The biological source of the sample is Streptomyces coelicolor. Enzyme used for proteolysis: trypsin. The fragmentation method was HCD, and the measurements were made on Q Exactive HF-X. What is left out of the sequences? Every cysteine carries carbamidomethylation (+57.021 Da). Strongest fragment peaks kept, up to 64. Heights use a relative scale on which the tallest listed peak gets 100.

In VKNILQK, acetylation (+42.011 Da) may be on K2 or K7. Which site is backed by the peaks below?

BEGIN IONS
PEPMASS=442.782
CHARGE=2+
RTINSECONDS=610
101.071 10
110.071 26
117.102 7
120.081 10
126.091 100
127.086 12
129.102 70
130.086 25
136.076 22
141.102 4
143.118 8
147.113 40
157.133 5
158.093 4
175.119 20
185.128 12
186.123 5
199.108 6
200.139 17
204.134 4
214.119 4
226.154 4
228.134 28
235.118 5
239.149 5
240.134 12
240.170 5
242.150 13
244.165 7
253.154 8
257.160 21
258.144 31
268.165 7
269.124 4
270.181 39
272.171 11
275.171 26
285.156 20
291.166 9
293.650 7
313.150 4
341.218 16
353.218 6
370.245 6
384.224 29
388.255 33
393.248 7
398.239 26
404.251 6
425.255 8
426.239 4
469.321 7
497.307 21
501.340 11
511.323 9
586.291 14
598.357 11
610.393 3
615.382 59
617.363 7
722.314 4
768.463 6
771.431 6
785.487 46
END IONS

The modification is assigned to K2: VK[+42.0106]NILQK. Take y_1 at 147.113, b_2 at 270.181 and y_5 at 615.382: this evidence fits K2 and not K7.

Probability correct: 99%
Fragment ions: 101.071 -> imm Q, 126.091 -> imm K(ac)-NH3, 129.102 -> y_1-H2O, 130.086 -> y_1-NH3, 143.118 -> imm K(ac), 147.113 -> y_1, 253.154 -> b_2-NH3, 257.160 -> y_2-H2O, 258.144 -> y_2-NH3, 270.181 -> b_2, 275.171 -> y_2, 341.218 -> int. NIL, 370.245 -> y_3-H2O, 384.224 -> b_3, 388.255 -> y_3, 393.248 -> y_6++, 398.239 -> int. K[+42.0106]NI, 497.307 -> b_4, 501.340 -> y_4, 511.323 -> int. K[+42.0106]NIL, 598.357 -> y_5-NH3, 610.393 -> b_5, 615.382 -> y_5, 768.463 -> y_6-NH3, 785.487 -> y_6